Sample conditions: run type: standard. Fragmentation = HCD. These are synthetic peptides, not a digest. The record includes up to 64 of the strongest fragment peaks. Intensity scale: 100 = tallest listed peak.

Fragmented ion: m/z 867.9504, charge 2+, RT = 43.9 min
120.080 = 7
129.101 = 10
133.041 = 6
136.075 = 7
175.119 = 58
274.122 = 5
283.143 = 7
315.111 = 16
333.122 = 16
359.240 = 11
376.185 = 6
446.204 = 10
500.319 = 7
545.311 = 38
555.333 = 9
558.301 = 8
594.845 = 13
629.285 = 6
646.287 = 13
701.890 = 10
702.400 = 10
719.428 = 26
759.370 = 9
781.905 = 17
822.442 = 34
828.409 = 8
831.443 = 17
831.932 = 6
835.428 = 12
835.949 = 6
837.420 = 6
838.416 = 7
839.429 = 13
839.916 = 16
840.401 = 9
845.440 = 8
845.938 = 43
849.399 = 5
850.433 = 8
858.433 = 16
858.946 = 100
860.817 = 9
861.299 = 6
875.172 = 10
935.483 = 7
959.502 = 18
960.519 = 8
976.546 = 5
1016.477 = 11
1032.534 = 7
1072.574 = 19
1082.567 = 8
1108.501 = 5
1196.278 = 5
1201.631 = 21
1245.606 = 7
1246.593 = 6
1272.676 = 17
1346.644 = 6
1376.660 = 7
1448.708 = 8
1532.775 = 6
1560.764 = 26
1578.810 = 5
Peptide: ATC(cam)LAELQEFGRALR 99%
Mods: carbamidomethylation on C3 | Molecular formula: C74H123N23O23S | Monoisotopic mass: 1733.8883 Da | Share of listed intensity explained: 57% | Backbone bonds with an ion: 8 of 14
Ions assigned:
- imm F, 120.080
- imm C(cam), 133.041
- y1, 175.119
- internal-C(cam)L, 274.122
- b3-18, 315.111
- b3, 333.122
- y3, 359.240
- b4, 446.204
- y9(2+), 545.311
- y5-17, 555.333
- b6, 646.287
- y12(2+), 701.890
- y6-17, 702.400
- y6, 719.428
- b7, 759.370
- y13(2+), 781.905
- y7-17, 831.443
- precursor-18(2+), 858.946
- y8-17, 959.502
- b9, 1016.477
- y9-17, 1072.574
- y10-17, 1201.631
- y11-17, 1272.676
- b12, 1376.660
- b14, 1560.764